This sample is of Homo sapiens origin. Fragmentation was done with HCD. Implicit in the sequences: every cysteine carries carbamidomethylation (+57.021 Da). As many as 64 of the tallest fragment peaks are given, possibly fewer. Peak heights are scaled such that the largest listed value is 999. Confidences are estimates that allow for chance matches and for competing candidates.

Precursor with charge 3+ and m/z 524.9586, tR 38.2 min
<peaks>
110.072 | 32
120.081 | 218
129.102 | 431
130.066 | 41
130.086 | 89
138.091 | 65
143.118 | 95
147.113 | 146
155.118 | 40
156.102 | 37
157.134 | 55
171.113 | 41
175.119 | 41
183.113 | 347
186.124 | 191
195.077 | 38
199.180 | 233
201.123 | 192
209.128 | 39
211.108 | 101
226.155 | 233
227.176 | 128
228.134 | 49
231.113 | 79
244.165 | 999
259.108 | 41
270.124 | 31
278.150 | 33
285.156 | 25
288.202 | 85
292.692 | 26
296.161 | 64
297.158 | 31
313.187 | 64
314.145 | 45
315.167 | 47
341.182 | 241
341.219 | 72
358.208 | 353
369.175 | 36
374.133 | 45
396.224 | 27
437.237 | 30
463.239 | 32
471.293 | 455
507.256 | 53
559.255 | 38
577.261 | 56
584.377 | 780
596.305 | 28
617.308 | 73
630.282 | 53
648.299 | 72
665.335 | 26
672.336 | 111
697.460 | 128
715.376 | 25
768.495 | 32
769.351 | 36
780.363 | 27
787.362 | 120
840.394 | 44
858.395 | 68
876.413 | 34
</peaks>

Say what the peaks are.
244.165,y2
584.377,y5
471.293,y4
129.102,y1-H2O
358.208,y3
341.182,y3-NH3
226.155,y2-H2O
199.180,internal IL-CO
120.081,imm. F
201.123,a2
186.124,internal GK
147.113,y1
227.176,internal IL
697.460,y6
787.362,b7-H2O
672.336,b6-H2O
211.108,b2-H2O
130.086,y1-NH3
341.219,internal LIN
858.395,b8-H2O
228.134,internal IN
315.167,internal GKE
876.413,b8
768.495,y7
297.158,internal GKE-H2O
396.224,b4-H2O
292.692,y5²⁺

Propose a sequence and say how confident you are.
EVGKEFDAILINPK
Confidence in the match: 0.99
Also possible: none found

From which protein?
Guanine deaminase (GDA, Q9Y2T3), residues 390 to 403.

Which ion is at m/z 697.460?
The ion observed at m/z 697.460 is y6. It represents the last 6 residues (ILINPK), charge 1+.

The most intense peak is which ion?
That peak, m/z 244.165, is y2: the last 2 residues (PK), charge 1+.

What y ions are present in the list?
y1, y2, y3, y4, y5, y6 and y7.